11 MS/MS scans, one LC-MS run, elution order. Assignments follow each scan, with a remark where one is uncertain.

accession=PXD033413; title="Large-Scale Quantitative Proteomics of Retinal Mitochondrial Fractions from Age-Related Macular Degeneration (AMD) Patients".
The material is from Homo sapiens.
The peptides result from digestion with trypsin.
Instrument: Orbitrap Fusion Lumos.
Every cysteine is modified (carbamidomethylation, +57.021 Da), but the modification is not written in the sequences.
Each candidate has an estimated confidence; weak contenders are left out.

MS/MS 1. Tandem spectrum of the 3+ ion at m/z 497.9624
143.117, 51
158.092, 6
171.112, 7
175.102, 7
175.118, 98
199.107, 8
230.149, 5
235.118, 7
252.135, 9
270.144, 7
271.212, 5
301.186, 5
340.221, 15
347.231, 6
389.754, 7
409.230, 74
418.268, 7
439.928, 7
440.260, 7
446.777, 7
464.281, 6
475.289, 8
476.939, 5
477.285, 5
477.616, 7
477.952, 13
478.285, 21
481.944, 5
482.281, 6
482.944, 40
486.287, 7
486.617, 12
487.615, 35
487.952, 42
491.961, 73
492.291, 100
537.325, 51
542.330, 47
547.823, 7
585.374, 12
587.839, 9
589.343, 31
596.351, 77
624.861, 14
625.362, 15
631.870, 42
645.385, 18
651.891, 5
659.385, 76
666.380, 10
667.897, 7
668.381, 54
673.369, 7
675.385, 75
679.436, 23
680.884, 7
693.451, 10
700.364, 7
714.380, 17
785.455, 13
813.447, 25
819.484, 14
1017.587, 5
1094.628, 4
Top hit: TAKPKPTKKAEHR (likely, 65%)
Annotated peaks: {"y1-NH3": 158.09, "y1": 175.12, "b3": 301.19, "y12^3": 464.28, "precursor-H2O^3": 491.96, "precursor-NH3^3": 492.29, "y9^2": 547.82, "y10-NH3^2": 587.84, "y10^2": 596.35, "y11-NH3^2": 651.89, "b12^2": 659.39, "y9": 1094.63}

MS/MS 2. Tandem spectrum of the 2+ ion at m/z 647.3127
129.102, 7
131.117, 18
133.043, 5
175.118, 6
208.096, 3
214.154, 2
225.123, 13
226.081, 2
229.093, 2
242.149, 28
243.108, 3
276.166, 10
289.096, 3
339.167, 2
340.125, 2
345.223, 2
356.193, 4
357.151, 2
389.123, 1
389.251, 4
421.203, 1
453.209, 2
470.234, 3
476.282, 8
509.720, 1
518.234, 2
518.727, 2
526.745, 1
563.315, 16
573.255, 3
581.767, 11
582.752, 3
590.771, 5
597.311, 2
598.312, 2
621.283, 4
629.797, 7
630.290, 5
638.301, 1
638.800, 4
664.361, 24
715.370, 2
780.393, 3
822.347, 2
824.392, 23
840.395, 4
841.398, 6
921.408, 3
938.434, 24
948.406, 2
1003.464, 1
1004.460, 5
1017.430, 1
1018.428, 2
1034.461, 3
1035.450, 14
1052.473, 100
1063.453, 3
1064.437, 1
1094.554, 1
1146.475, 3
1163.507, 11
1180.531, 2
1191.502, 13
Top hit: LQNNCTSSITR (near certain, 99%)
PTMs: only the fixed ones
Formula: C50H88N18O20S
Taxon: Homo sapiens
Annotated peaks: {"Imm-C(cam)": 133.04, "y1": 175.12, "a2": 214.15, "b2-NH3": 225.12, "internal NN": 229.09, "b2": 242.15, "internal QN": 243.11, "y2": 276.17, "b3-NH3": 339.17, "b3": 356.19, "internal QNN": 357.15, "internal NNC": 389.12, "y3": 389.25, "b4-NH3": 453.21, "b4": 470.23, "y4": 476.28, "y9-NH3^2": 518.23, "y9^2": 526.75, "y5": 563.32, "y10-H2O^2": 581.77, "y10^2": 590.77, "precursor-H2O^2": 638.30, "precursor-NH3^2": 638.80, "y6": 664.36, "y7": 824.39, "y8-NH3": 921.41, "y8": 938.43, "y9-H2O": 1034.46, "y9-NH3": 1035.45, "y9": 1052.47, "y10-NH3": 1163.51, "y10": 1180.53}
Probable second peptide in the scan: GACYGADHDLGR (2+, m/z 646.28): b3 289.10, y3 345.22, y5 597.31, y8 840.40, y9 1003.46

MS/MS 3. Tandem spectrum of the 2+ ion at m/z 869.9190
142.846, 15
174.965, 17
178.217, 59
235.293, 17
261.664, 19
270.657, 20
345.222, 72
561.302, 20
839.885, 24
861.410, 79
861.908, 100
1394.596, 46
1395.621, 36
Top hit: RQETENKYETDLGR (toss-up, 60%)
Annotated peaks: {"y3": 345.22, "y5": 561.30, "precursor-NH3^2": 861.41, "precursor-NH3^2 13C": 861.91, "b11": 1394.60}

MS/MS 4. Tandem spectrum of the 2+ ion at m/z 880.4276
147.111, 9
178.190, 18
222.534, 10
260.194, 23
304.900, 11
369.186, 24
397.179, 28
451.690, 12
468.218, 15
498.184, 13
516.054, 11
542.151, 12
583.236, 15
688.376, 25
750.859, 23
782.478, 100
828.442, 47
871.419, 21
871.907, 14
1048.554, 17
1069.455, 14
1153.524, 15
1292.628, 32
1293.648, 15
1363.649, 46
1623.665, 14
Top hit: STAHADEKEALMSELK (very likely, 90%)
PTMs: none
Formula: C73H122N20O28S
Taxon: Homo sapiens
Annotated peaks: {"y1": 147.11, "y2": 260.19, "a4": 369.19, "b4": 397.18, "b5": 468.22, "b6": 583.24, "y13^2": 750.86, "precursor-H2O^2": 871.42, "precursor-NH3^2": 871.91, "y9": 1048.55, "b11": 1153.52, "y11": 1292.63, "y12": 1363.65}

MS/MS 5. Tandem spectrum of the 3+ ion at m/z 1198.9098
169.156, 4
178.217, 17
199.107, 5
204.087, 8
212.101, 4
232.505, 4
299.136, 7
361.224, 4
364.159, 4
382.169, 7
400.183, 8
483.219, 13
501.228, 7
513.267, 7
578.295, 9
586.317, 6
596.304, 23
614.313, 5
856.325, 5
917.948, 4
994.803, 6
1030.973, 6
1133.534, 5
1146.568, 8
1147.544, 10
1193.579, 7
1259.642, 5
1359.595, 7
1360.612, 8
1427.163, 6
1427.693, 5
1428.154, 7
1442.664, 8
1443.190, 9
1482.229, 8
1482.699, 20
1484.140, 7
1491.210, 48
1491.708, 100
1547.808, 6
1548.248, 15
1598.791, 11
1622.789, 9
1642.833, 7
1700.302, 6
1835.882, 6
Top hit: TPNSTLPPAGRPSEEPEPDYEAIQTLNREEEK (very likely, 90%)
PTMs: none
Formula: C153H240N42O58
Taxon: Homo sapiens
Annotated peaks: {"b2": 199.11, "internal PNS": 299.14, "b4-H2O": 382.17, "b4": 400.18, "b5-H2O": 483.22, "b5": 501.23, "internal PNSTL": 513.27, "b12-H2O^2": 586.32, "b6-H2O": 596.30, "b6": 614.31, "y15^2": 917.95, "y17^2": 1030.97, "y9": 1146.57, "y10": 1259.64, "y25^2": 1442.66, "y26-H2O^2": 1482.23, "y26-NH3^2": 1482.70, "y26^2": 1491.21, "y26^2 13C": 1491.71, "y13": 1622.79}

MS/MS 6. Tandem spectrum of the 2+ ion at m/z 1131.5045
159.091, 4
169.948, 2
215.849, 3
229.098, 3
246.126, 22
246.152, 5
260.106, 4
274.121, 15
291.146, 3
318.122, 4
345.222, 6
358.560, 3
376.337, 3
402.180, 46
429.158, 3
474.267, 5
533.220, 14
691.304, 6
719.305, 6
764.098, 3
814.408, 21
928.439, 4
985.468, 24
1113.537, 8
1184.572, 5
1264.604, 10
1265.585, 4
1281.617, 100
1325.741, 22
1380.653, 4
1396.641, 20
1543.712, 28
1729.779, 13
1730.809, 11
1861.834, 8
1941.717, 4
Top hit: CIQMWFDPAQGNPNEEVAR (near certain, 99%)
PTMs: only the fixed ones
Formula: C97H144N28O31S2
Taxon: Homo sapiens
Annotated peaks: {"Imm-W": 159.09, "a2": 246.13, "y2": 246.15, "internal QM": 260.11, "b2": 274.12, "y3": 345.22, "b3": 402.18, "y4": 474.27, "b4": 533.22, "a5": 691.30, "b5": 719.31, "y7": 814.41, "y8": 928.44, "y9": 985.47, "y10": 1113.54, "y11": 1184.57, "y12-NH3": 1264.60, "y12": 1281.62, "y13": 1396.64, "y14": 1543.71, "y15": 1729.78}

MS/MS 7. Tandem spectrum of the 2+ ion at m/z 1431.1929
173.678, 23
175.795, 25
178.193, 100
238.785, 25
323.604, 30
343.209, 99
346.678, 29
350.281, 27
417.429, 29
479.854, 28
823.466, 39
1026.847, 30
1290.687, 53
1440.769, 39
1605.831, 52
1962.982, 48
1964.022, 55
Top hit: SVTDYDFAPFLNNSPQQNPAAQIPAR (toss-up, 60%)
Annotated peaks: {"y3": 343.21, "y8": 823.47, "y12": 1290.69, "y15": 1605.83, "y18": 1962.98}

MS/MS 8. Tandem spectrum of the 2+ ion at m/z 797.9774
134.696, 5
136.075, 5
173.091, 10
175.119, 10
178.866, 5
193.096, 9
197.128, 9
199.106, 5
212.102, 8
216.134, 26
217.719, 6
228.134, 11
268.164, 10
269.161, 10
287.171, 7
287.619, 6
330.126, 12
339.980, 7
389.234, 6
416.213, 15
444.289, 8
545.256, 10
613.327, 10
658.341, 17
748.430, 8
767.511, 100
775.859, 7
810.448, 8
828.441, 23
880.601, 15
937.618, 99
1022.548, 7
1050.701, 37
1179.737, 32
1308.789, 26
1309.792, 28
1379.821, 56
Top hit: SKAEELGLPILGVLR (near certain, 99%)
PTMs: none
Formula: C72H127N19O21
Taxon: Homo sapiens
Annotated peaks: {"y1": 175.12, "b2-NH3": 199.11, "b2": 216.13, "internal GLP": 268.16, "b3-H2O": 269.16, "b3": 287.17, "internal AEE": 330.13, "b4": 416.21, "y4": 444.29, "b5": 545.26, "b6": 658.34, "y7": 767.51, "b8": 828.44, "y8": 880.60, "y9": 937.62, "y10": 1050.70, "y11": 1179.74, "y12": 1308.79, "y12 13C": 1309.79, "y13": 1379.82}

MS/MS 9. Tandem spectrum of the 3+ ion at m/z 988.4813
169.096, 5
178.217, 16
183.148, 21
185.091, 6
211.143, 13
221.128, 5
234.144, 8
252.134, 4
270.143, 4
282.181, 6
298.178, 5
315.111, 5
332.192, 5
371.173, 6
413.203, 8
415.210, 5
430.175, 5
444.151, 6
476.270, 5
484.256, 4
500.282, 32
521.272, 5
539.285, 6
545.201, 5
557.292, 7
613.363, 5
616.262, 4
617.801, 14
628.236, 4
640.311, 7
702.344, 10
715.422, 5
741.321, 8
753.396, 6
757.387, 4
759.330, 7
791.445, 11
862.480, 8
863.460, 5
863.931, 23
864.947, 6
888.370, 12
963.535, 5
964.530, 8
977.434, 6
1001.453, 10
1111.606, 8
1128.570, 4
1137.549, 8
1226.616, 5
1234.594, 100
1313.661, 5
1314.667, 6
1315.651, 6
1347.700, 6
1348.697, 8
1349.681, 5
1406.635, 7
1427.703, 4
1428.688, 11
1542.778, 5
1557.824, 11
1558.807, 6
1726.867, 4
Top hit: SSTPAIFASDPATCPIIPGCETTIEISK (very likely, 90%)
PTMs: only the fixed ones
Formula: C128H207N31O45S2
Taxon: Homo sapiens
Annotated peaks: {"y2": 234.14, "internal TPA-H2O": 252.13, "internal TPA": 270.14, "internal PAI": 282.18, "internal PGC": 315.11, "internal CPI": 371.17, "internal PATC": 430.18, "internal PGCE": 444.15, "y4": 476.27, "internal CPII": 484.26, "internal PAIFA": 500.28, "b6-H2O": 539.29, "internal PGCET": 545.20, "b6": 557.29, "y11^2": 617.80, "internal PATCPI": 640.31, "b8-H2O": 757.39, "y7": 791.45, "y10": 1137.55, "y11": 1234.59, "y12": 1347.70, "y12 13C": 1348.70, "b14": 1406.64, "y14": 1557.82}

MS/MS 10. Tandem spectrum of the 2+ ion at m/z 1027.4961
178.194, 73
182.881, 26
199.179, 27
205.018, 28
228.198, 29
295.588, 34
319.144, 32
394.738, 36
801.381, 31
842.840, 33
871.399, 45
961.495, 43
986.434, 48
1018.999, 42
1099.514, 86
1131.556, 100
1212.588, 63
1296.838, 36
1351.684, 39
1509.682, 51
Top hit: FNGLLCHILDYSFGGGAGR (very likely, 90%)
PTMs: only the fixed ones
Formula: C92H136N26O26S
Taxon: Homo sapiens
Annotated peaks: {"b3": 319.14, "y9": 871.40, "y10": 986.43, "precursor-NH3^2": 1019.00, "y11": 1099.51, "y12": 1212.59, "y14": 1509.68}

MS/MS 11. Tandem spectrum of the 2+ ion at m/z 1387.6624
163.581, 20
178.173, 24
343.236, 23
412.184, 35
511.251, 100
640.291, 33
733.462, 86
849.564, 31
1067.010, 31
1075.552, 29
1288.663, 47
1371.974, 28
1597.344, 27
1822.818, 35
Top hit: (pyro)-QSVNVESILGNSCDPEEEAPPPVPVK (toss-up, 60%)
Annotated peaks: {"y3": 343.24, "b4": 412.18, "b5": 511.25, "b6": 640.29, "y7": 733.46, "y12": 1288.66}